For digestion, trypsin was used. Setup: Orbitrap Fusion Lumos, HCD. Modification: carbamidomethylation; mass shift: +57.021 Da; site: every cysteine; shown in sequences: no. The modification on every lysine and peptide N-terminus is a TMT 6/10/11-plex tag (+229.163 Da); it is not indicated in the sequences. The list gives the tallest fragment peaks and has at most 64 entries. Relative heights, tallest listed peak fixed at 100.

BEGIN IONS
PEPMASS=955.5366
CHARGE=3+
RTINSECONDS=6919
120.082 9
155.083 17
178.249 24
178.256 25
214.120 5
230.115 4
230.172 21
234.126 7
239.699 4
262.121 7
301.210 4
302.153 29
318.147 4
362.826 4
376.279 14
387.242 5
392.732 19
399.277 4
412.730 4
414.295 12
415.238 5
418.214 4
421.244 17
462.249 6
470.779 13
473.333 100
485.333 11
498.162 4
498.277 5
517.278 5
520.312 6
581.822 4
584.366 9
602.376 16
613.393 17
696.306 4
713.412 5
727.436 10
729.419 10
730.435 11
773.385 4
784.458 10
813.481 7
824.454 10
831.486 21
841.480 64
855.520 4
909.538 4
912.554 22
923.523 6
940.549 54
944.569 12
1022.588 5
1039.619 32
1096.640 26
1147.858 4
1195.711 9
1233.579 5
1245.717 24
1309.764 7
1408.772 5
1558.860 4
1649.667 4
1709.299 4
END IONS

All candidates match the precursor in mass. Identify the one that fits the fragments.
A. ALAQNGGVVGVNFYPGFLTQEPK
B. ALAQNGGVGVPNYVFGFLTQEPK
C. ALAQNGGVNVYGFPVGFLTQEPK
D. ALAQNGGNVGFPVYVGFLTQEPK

ALAQNGGVVGVNFYPGFLTQEPK (A). How many b and y ions does each candidate match? 20 for A, 15 for B, 14 for C and 13 for D.

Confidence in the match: 0.99
Peak annotations:
| m/z | ion |
|---|---|
| 473.33 | y2 |
| 841.48 | b7 |
| 940.55 | b8 |
| 1039.62 | b9 |
| 302.15 | internal PGF |
| 1096.64 | b10 |
| 1245.72 | y9 |
| 912.55 | a8 |
| 230.17 | whole tag |
| 831.49 | y5 |
| 613.39 | b4 |
| 155.08 | internal PG |
| 602.38 | y3 |
| 376.28 | y1 |
| 944.57 | y6 |
| 414.30 | b2 |
| 485.33 | b3 |
| 730.44 | y4 |
| 784.46 | b6 |
| 727.44 | b5 |
| 824.45 | b7-NH3 |
| 584.37 | y3-H2O |
| 120.08 | imm. F |
| 1195.71 | b11 |
| 1309.76 | b12 |
| 234.13 | internal NF-CO |
| 262.12 | internal NF |
| 813.48 | y5-H2O |
| 923.52 | b8-NH3 |
| 1022.59 | b9-NH3 |
| 415.24 | internal PGFL |
| 713.41 | y4-NH3 |
| 214.12 | internal VN |
| 1408.77 | y10 |
| 230.12 | internal TQ |
| 318.15 | internal YPG |
| 418.21 | internal GVNF |
| 301.21 | b1 |